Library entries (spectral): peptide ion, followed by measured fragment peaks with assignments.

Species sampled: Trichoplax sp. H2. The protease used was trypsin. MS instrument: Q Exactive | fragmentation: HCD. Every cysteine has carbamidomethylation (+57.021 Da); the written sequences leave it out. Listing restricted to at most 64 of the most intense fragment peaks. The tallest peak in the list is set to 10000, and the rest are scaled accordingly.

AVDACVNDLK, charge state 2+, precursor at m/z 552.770
84.04, 1292
84.08, 2207 <imm(K-NH3)>
86.10, 5972 <imm(L/I)>
87.06, 1216 <imm(N)>
88.04, 1501 <imm(D)>
96.75, 480
96.76, 457
101.07, 820
102.06, 1017
110.07, 1412
120.08, 2085
129.07, 365
129.10, 2888 <y1-H2O>
130.09, 959 <y1-NH3>
133.04, 388 <imm(C(cam))>
136.08, 1725
141.07, 526
143.12, 10000 <a2>
147.11, 2096 <y1>
157.13, 1104
158.09, 1816
159.08, 679
159.09, 1536
171.11, 3210 <b2>
173.13, 352
175.12, 1628
185.13, 452
186.09, 1632
187.07, 426
201.12, 1650
203.09, 341
204.09, 1233
215.14, 396
225.10, 2161
229.12, 426
231.11, 882
234.12, 728
243.13, 305
249.12, 1041
259.11, 866
260.20, 489 <y2>
261.97, 370
286.14, 1205 <b3>
294.18, 331
310.18, 1829
333.16, 792
334.20, 820
338.18, 342
489.17, 315 <int CVND>
489.27, 504 <y4>
564.29, 346
588.33, 403 <y5>
620.83, 435
643.34, 2866
644.34, 421
662.33, 318
678.35, 1064
735.37, 1516
735.87, 400
748.37, 522 <y6>
749.34, 309
819.40, 898 <y7>
858.44, 306
934.43, 2256 <y8>
Confidence in the match: high, 99%

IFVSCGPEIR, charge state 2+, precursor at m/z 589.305
84.04, 2301 <imm(E-H2O)>
84.08, 1483
86.10, 10000 <imm(L/I)>
87.06, 692
88.04, 292
96.76, 852
101.07, 1168
102.06, 1556 <imm(E)>
110.07, 550
120.08, 4158 <imm(F)>
129.07, 216
129.10, 2015
130.09, 687
133.04, 871 <imm(C(cam))>
136.08, 1282
141.10, 294
143.08, 279
147.11, 1660
155.08, 218 <int GP>
158.09, 288 <y1-NH3>
159.09, 893
169.10, 516 <int VS-H2O>
171.15, 221
175.12, 1847 <y1>
183.11, 618
185.09, 257
186.12, 1437
187.11, 1338 <int VS>
197.13, 318
199.18, 241
200.14, 225
201.12, 984
211.11, 264
214.12, 225
215.10, 565
215.14, 542
218.15, 540
219.15, 310
228.13, 480
233.16, 4783 <a2>
243.11, 224
244.13, 245
246.16, 776
258.11, 516
260.20, 229
261.16, 3582 <b2>
272.15, 303
288.20, 958 <y2>
397.18, 286
416.26, 439
417.26, 1292
446.23, 244
534.23, 548
543.29, 2496
571.32, 726 <y5>
672.33, 227
673.33, 229
731.35, 1066 <y6>
818.38, 3076 <y7>
833.40, 230
850.39, 468
903.45, 247
917.46, 2057 <y8>
918.44, 811
Confidence in the match: high, 99%

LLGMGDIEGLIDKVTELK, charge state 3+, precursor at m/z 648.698
136.08, 2273
147.11, 1199 <y1>
161.07, 417 <int GM-CO>
173.13, 267 <int VT-CO>
175.12, 1500
183.11, 211 <int VT-H2O>
185.16, 229
187.14, 281
189.07, 294 <int GM>
199.18, 10000 <a2>
201.12, 451 <int VT>
215.14, 959 <int IE-CO>
227.17, 2467 <b2>
229.12, 225 <int DI>
243.13, 1207 <int IE>
251.15, 313
260.20, 1750 <y2>
284.20, 1858 <b3>
289.13, 310
300.15, 314 <int IEG>
304.09, 397 <int MGD>
306.16, 404
322.19, 832
339.24, 313
361.12, 1090 <int GMGD>
386.20, 366
389.24, 325 <y3>
395.20, 301
419.24, 376
429.18, 249
446.20, 344
474.20, 338
490.28, 435 <y4>
548.28, 1729
589.35, 306 <y5>
603.24, 280
613.84, 217 <y11-H2O(2+)>
614.32, 257
619.32, 1857
622.85, 255 <y11(2+)>
679.39, 328 <y12(2+)>
680.41, 240
686.37, 255
717.45, 441 <y6>
765.42, 1647 <y14(2+)>
771.39, 339
782.38, 2722
789.41, 1292
807.41, 724
830.94, 423 <y15(2+)>
831.45, 704 <y15(2+) 13C>
832.47, 1143 <y7>
859.45, 3823 <y16(2+)>
893.41, 261
903.50, 217
911.42, 2356
915.99, 384 <y17(2+)>
920.50, 918
945.56, 966 <y8>
1024.51, 1298
1058.64, 317 <y9>
1115.66, 1658 <y10>
1162.62, 406
1244.71, 1241 <y11>
Confidence in the match: high, 99%